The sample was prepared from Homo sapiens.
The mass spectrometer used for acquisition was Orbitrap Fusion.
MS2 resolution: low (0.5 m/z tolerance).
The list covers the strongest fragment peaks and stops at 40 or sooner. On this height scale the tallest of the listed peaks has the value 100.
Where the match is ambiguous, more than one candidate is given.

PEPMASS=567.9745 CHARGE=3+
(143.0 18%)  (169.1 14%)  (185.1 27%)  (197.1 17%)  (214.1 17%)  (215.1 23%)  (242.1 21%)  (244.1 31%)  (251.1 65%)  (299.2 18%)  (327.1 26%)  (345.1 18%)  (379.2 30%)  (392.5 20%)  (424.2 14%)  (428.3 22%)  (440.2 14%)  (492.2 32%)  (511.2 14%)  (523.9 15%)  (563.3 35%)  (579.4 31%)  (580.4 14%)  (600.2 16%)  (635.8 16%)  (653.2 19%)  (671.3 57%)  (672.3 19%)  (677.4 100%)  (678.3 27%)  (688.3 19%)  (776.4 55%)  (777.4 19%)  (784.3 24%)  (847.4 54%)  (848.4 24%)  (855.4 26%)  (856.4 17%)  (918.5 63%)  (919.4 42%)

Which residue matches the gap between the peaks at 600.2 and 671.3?
The gap comes to 71.1. The residue that fits is alanine (A), residue mass 71.0.

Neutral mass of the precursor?
Using (m/z − 1.00728) × 3, the mass is 1700.902 Da.

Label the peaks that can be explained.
{"185.1": "y1", "242.1": "y2", "379.2": "y3", "492.2": "y4", "563.3": "y5", "677.4": "y6", "776.4": "y7", "847.4": "y8", "424.2": "y8++", "918.5": "y9", "345.1": "b3", "600.2": "b6", "671.3": "b7", "784.3": "b8", "855.4": "b9", "428.3": "b9++", "440.2": "b4-H2O", "511.2": "b5-H2O", "653.2": "b7-H2O or b14-H2O++", "672.3": "b7 isotope", "678.3": "y6 isotope", "777.4": "y7 isotope", "848.4": "y8 isotope", "856.4": "b9 isotope", "919.4": "y9 isotope"}

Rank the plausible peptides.
  C[+57.0215]PSIAAAIAAVNALHGR[+10.0083] (99%)

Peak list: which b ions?
b3, b6, b7, b8 and b9.

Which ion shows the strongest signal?
m/z 677.4 is labelled y6, which refers to the last 6 residues (NALHGR), charge 1+.

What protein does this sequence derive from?
RNA-binding protein 39 (RBM39, Q14498), residues 478 to 494.

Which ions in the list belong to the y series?
y1, y2, y3, y4, y5, y6, y7, y8 and y9.